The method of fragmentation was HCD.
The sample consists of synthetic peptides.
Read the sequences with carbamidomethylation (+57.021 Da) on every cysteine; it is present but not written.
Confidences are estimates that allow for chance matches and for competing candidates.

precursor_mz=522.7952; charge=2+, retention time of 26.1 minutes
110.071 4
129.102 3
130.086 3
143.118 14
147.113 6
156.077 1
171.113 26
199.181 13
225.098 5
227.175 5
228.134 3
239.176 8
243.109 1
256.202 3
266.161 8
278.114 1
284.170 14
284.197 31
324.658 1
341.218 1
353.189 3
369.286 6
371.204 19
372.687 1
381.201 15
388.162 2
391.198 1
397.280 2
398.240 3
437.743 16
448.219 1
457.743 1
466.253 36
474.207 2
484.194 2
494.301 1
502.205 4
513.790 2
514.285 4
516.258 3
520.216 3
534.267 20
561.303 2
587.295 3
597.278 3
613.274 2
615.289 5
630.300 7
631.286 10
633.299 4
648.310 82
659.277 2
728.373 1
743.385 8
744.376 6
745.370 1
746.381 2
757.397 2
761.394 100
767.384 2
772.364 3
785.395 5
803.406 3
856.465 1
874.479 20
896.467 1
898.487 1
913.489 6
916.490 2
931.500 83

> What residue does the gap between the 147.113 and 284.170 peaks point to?
The residue mass of histidine (H) is 137.059, which matches the gap of 137.057.

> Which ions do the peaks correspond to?
147.113: y(1); 284.170: y(2); 371.204: y(3); 534.267: y(4); 648.310: y(5); 324.658: y(5)^2; 761.394: y(6); 381.201: y(6)^2; 874.479: y(7); 437.743: y(7)^2; 931.500: y(8); 466.253: y(8)^2; 171.113: b(2); 284.197: b(3); 397.280: b(4); 898.487: b(8); 129.102: y(1)-H2O; 130.086: y(1)-NH3; 266.161: y(2)-H2O; 516.258: y(4)-H2O; 630.300: y(5)-H2O; 631.286: y(5)-NH3; 743.385: y(6)-H2O; 372.687: y(6)-NH3^2; 856.465: y(7)-H2O; 913.489: y(8)-H2O; 457.743: y(8)-NH3^2; 494.301: b(5)-NH3; 143.118: a(2); 256.202: a(3); 369.286: a(4); 513.790: prec-H2O^2; 514.285: prec-NH3^2; 199.181: int II-CO; 225.098: int SH; 227.175: int II; 228.134: int IN; 278.114: int NY; 341.218: int IIN; 388.162: int YSH; 391.198: int INY; 398.240: int GIIN; 502.205: int NYSH; 110.071: immonium H

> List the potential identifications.
IGIINYSHK
Chance of being right: 99%
Lower-ranked matches: none close

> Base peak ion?
m/z 761.394 is identified as y(6), representing the last 6 residues (INYSHK), charge 1+.

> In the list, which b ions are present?
b2, b3, b4 and b8.

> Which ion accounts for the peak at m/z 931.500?
Ion y(8) is the peak at m/z 931.500: the last 8 residues (GIINYSHK), charge 1+.